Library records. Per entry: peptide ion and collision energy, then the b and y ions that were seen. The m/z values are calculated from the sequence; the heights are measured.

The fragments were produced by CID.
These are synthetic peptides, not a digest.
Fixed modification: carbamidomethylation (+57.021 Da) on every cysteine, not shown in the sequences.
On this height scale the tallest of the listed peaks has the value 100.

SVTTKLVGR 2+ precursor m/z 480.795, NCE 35
• 175.119 → 12 (y1)
• 187.108 → 12 (b2)
• 222.650 → 1 (y4^2)
• 232.140 → 7 (y2)
• 259.153 → 1 (b5^2)
• 286.698 → 6 (y5^2)
• 288.155 → 7 (b3)
• 331.209 → 19 (y3)
• 337.221 → 8 (y6^2)
• 365.229 → 3 (b7^2)
• 387.745 → 100 (y7^2)
• 389.203 → 4 (b4)
• 393.740 → 2 (b8^2)
• 437.279 → 10 (y8^2)
• 444.293 → 54 (y4)
• 517.298 → 3 (b5)
• 572.388 → 24 (y5)
• 630.382 → 5 (b6)
• 673.436 → 23 (y6)
• 729.451 → 5 (b7)
• 774.483 → 40 (y7)
• 786.472 → 3 (b8)
• 873.552 → 1 (y8)

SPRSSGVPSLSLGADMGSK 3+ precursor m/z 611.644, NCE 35
• 185.092 → 1 (b2)
• 234.145 → 3 (y2)
• 258.132 → 1 (b5^2)
• 269.121 → 1 (y5^2)
• 291.166 → 5 (y3)
• 304.639 → 1 (y6^2)
• 333.150 → 1 (y7^2)
• 336.177 → 2 (b7^2)
• 341.193 → 1 (b3)
• 384.704 → 3 (b8^2)
• 389.692 → 2 (y8^2)
• 422.207 → 17 (y4)
• 428.220 → 3 (b9^2)
• 428.225 → 3 (b4)
• 433.208 → 4 (y9^2)
• 484.762 → 29 (b10^2)
• 489.750 → 4 (y10^2)
• 515.257 → 2 (b5)
• 528.278 → 35 (b11^2)
• 533.266 → 4 (y11^2)
• 537.234 → 11 (y5)
• 572.279 → 3 (b6)
• 581.792 → 56 (y12^2)
• 584.820 → 64 (b12^2)
• 631.326 → 1 (y13^2)
• 648.849 → 19 (b14^2)
• 659.837 → 1 (y14^2)
• 665.292 → 100 (y7)
• 671.347 → 31 (b7)
• 703.353 → 2 (y15^2)
• 706.362 → 10 (b15^2)
• 768.400 → 2 (b8)
• 771.883 → 17 (b16^2)
• 778.376 → 17 (y8)
• 800.393 → 12 (b17^2)
• 824.920 → 2 (y17^2)
• 843.909 → 12 (b18^2)
• 855.432 → 4 (b9)
• 865.408 → 22 (y9)
• 873.446 → 1 (y18^2)
• 968.516 → 3 (b10)
• 978.492 → 1 (y10)
• 1055.548 → 2 (b11)
• 1065.525 → 1 (y11)
• 1162.577 → 1 (y12)
• 1225.654 → 1 (b13)
• 1296.691 → 1 (b14)

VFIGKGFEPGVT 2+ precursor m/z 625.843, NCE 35
• 219.134 → 5 (y2)
• 247.144 → 8 (b2)
• 276.155 → 1 (y3)
• 360.228 → 3 (b3)
• 373.208 → 41 (y4)
• 375.221 → 1 (b7^2)
• 417.250 → 1 (b4)
• 446.232 → 1 (y9^2)
• 488.269 → 1 (b9^2)
• 502.774 → 15 (y10^2)
• 516.779 → 8 (b10^2)
• 545.345 → 5 (b5)
• 566.313 → 100 (b11^2)
• 576.308 → 2 (y11^2)
• 602.366 → 1 (b6)
• 649.319 → 1 (y6)
• 706.341 → 2 (y7)
• 749.434 → 12 (b7)
• 834.436 → 1 (y8)
• 878.477 → 63 (b8)
• 891.457 → 11 (y9)
• 975.530 → 1 (b9)
• 1004.541 → 14 (y10)
• 1032.551 → 6 (b10)
• 1131.620 → 3 (b11)
• 1151.609 → 1 (y11)

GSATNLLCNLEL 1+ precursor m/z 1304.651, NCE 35
• 431.188 → 1 (b5)
• 488.271 → 1 (y4)
• 544.273 → 5 (b6)
• 648.302 → 9 (y5)
• 657.357 → 8 (b7)
• 761.386 → 11 (y6)
• 817.387 → 7 (b8)
• 874.470 → 8 (y7)
• 931.430 → 9 (b9)
• 988.513 → 2 (y8)
• 1044.514 → 100 (b10)
• 1089.561 → 5 (y9)
• 1160.598 → 1 (y10)
• 1173.557 → 87 (b11)
• 1247.630 → 3 (y11)

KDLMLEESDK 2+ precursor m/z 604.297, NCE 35
• 244.129 → 10 (b2)
• 262.140 → 3 (y2)
• 301.173 → 1 (b5^2)
• 304.132 → 1 (y5^2)
• 349.172 → 19 (y3)
• 357.213 → 11 (b3)
• 426.194 → 1 (y7^2)
• 430.215 → 1 (b7^2)
• 478.214 → 19 (y4)
• 482.736 → 1 (y8^2)
• 488.254 → 12 (b4)
• 531.245 → 1 (b9^2)
• 540.250 → 11 (y9^2)
• 607.257 → 1 (y5)
• 720.341 → 37 (y6)
• 730.380 → 15 (b6)
• 851.382 → 36 (y7)
• 859.423 → 17 (b7)
• 946.455 → 5 (b8)
• 964.466 → 49 (y8)
• 1061.482 → 26 (b9)
• 1079.493 → 100 (y9)

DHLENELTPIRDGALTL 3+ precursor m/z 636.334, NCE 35
• 233.150 → 11 (y2)
• 248.114 → 1 (b4^2)
• 253.093 → 2 (b2)
• 305.135 → 1 (b5^2)
• 346.234 → 3 (y3)
• 366.177 → 2 (b3)
• 369.656 → 2 (b6^2)
• 373.214 → 3 (y7^2)
• 417.271 → 2 (y4)
• 426.198 → 8 (b7^2)
• 474.292 → 1 (y5)
• 476.722 → 45 (b8^2)
• 478.282 → 35 (y9^2)
• 495.220 → 2 (b4)
• 525.249 → 5 (b9^2)
• 528.806 → 11 (y10^2)
• 581.791 → 6 (b10^2)
• 585.348 → 7 (y11^2)
• 589.319 → 4 (y6)
• 609.263 → 24 (b5)
• 649.869 → 2 (y12^2)
• 659.841 → 4 (b11^2)
• 706.891 → 1 (y13^2)
• 717.355 → 6 (b12^2)
• 738.305 → 13 (b6)
• 745.420 → 5 (y7)
• 745.865 → 5 (b13^2)
• 771.412 → 2 (y14^2)
• 781.384 → 14 (b14^2)
• 837.926 → 100 (b15^2)
• 851.389 → 9 (b7)
• 858.504 → 4 (y8)
• 888.450 → 98 (b16^2)
• 896.484 → 3 (y16^2)
• 952.437 → 20 (b8)
• 955.557 → 24 (y9)
• 1049.490 → 1 (b9)
• 1056.605 → 5 (y10)
• 1162.574 → 1 (b10)
• 1169.689 → 1 (y11)
• 1298.731 → 1 (y12)

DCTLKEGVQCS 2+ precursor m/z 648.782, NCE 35
• 266.081 → 43 (y2)
• 276.065 → 20 (b2)
• 374.171 → 1 (b6^2)
• 377.113 → 27 (b3)
• 394.139 → 43 (y3)
• 402.681 → 1 (b7^2)
• 404.187 → 1 (y7^2)
• 452.216 → 1 (b8^2)
• 460.729 → 2 (y8^2)
• 490.197 → 35 (b4)
• 493.208 → 11 (y4)
• 511.253 → 3 (y9^2)
• 516.245 → 13 (b9^2)
• 550.229 → 19 (y5)
• 591.268 → 16 (y10^2)
• 596.260 → 92 (b10^2)
• 618.292 → 19 (b5)
• 679.272 → 41 (y6)
• 747.334 → 24 (b6)
• 804.356 → 13 (b7)
• 807.367 → 88 (y7)
• 903.424 → 99 (b8)
• 920.451 → 39 (y8)
• 1021.498 → 57 (y9)
• 1031.483 → 100 (b9)
• 1181.529 → 1 (y10)
• 1191.513 → 1 (b10)

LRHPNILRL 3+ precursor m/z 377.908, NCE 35
• 132.102 → 1 (y1)
• 144.605 → 1 (y2^2)
• 201.147 → 1 (y3^2)
• 204.129 → 1 (b3^2)
• 252.656 → 2 (b4^2)
• 257.689 → 1 (y4^2)
• 270.192 → 6 (b2)
• 288.203 → 3 (y2)
• 309.677 → 8 (b5^2)
• 314.711 → 1 (y5^2)
• 363.237 → 100 (y6^2)
• 366.219 → 12 (b6^2)
• 401.287 → 11 (y3)
• 407.251 → 43 (b3)
• 422.761 → 1 (b7^2)
• 431.767 → 1 (y7^2)
• 500.812 → 9 (b8^2)
• 504.304 → 1 (b4)
• 509.817 → 6 (y8^2)
• 514.371 → 12 (y4)
• 618.347 → 1 (b5)
• 628.414 → 6 (y5)
• 725.467 → 1 (y6)
• 731.431 → 1 (b6)
• 844.515 → 1 (b7)
• 862.526 → 1 (y7)

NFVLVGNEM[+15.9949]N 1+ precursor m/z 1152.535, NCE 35
• 361.187 → 5 (b3)
• 409.139 → 4 (y3)
• 474.271 → 10 (b4)
• 523.182 → 6 (y4)
• 573.340 → 24 (b5)
• 580.203 → 62 (y5)
• 630.361 → 4 (b6)
• 679.272 → 71 (y6)
• 744.404 → 10 (b7)
• 792.356 → 100 (y7)
• 873.446 → 53 (b8)
• 891.424 → 31 (y8)
• 1020.482 → 48 (b9)
• 1038.492 → 13 (y9)

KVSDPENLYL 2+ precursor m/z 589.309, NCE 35
• 228.171 → 1 (b2)
• 295.165 → 20 (y2)
• 315.203 → 2 (b3)
• 328.666 → 1 (b6^2)
• 385.688 → 1 (b7^2)
• 408.249 → 1 (y3)
• 430.230 → 12 (b4)
• 442.230 → 7 (b8^2)
• 522.292 → 3 (y4)
• 523.761 → 100 (b9^2)
• 527.282 → 1 (b5)
• 651.335 → 1 (y5)
• 656.325 → 2 (b6)
• 748.388 → 9 (y6)
• 770.368 → 5 (b7)
• 863.415 → 3 (y7)
• 883.452 → 43 (b8)
• 950.447 → 2 (y8)
• 1046.515 → 17 (b9)
• 1049.515 → 1 (y9)